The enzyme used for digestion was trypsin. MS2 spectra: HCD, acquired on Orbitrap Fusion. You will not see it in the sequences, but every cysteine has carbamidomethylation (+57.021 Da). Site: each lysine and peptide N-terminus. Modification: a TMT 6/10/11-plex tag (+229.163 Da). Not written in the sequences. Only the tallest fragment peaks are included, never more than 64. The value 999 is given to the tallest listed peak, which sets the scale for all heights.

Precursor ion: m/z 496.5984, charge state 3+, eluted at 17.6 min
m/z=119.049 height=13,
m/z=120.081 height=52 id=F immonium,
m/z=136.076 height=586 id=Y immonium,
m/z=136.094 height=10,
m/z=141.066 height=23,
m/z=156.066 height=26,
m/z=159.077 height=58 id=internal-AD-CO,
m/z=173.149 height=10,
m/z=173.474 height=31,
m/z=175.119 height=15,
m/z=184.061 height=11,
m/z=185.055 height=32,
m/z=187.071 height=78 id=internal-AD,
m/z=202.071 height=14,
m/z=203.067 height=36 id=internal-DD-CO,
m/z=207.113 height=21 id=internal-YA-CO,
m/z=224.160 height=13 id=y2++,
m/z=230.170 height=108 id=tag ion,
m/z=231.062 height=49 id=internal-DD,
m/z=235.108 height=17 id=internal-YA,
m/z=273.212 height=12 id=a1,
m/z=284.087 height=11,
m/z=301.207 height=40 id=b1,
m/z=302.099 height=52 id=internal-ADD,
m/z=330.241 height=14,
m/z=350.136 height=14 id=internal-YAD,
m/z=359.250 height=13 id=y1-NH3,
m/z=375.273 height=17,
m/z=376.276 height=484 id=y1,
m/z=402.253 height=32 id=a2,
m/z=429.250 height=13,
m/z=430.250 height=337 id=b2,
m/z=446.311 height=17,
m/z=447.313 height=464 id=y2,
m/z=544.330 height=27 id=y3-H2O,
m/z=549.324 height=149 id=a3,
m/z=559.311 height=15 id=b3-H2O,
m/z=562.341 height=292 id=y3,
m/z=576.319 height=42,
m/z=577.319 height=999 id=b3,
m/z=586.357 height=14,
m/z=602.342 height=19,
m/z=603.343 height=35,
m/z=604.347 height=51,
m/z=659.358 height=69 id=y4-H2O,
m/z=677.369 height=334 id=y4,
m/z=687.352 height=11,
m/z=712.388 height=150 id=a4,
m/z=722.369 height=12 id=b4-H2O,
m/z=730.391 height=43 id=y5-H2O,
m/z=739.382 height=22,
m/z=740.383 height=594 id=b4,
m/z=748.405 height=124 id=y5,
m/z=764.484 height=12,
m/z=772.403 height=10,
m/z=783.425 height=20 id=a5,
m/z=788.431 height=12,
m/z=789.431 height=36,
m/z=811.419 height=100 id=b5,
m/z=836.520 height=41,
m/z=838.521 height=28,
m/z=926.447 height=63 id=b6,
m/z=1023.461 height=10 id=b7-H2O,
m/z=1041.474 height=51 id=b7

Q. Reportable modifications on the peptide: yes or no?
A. No, there is none to report.

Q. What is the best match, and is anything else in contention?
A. AEFYADDAK (0.99)

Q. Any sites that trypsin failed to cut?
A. Count: 0.

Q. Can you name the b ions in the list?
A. b1, b2, b3, b4, b5, b6 and b7.